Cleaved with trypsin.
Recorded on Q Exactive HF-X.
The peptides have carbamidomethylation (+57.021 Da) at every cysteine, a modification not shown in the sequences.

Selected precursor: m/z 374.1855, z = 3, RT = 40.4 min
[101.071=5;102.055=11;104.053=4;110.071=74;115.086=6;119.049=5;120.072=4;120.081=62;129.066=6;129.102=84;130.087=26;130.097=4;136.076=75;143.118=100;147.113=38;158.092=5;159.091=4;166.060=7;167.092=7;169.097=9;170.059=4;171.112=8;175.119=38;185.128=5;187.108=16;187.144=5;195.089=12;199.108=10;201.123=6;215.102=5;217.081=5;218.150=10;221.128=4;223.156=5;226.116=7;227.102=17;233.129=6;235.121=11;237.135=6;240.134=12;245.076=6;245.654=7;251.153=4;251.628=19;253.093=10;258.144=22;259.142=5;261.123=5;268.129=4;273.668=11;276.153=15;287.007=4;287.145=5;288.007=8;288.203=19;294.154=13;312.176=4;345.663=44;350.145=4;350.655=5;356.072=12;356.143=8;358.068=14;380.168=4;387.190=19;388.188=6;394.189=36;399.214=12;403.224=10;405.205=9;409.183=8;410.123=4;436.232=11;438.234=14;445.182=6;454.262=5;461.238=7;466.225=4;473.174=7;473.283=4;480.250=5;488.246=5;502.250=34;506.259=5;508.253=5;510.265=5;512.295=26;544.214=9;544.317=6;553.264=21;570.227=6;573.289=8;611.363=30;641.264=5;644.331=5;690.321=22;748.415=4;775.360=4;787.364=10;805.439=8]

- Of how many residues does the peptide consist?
  The peptide is 10 residues long.

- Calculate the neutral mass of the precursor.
  Taking the proton mass 1.00728 off the m/z and then multiplying by 3 gives 1119.535 Da.

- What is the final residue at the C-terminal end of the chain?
  It is lysine (K).

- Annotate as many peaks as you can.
  147.113	y1 +K
218.150	y2 +A
438.234	y4 +GY
553.264	y5 +D
690.321	y6 +H
345.663	y6²⁺
394.189	y7²⁺ +P
171.112	b2 +GI
129.102	y1-H2O
130.087	y1-NH3
201.123	y2-NH3
268.129	y5-H2O²⁺
143.118	a2
350.145	int(PHD)
473.174	int(HDGY)
570.227	int(PHDGY)
641.264	int(PHDGYA)
110.071	Imm-H
136.076	Imm-Y

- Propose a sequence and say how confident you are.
  GIYPHDGYAK (firm, 99%)
Likely co-fragmented peptide: VDVGHVISHR, charge 3, m/z 373.54; its peaks: y1 175.119, b2 215.102, y2 312.176, b5 508.253, y4 512.295, y5 611.363, y7 805.439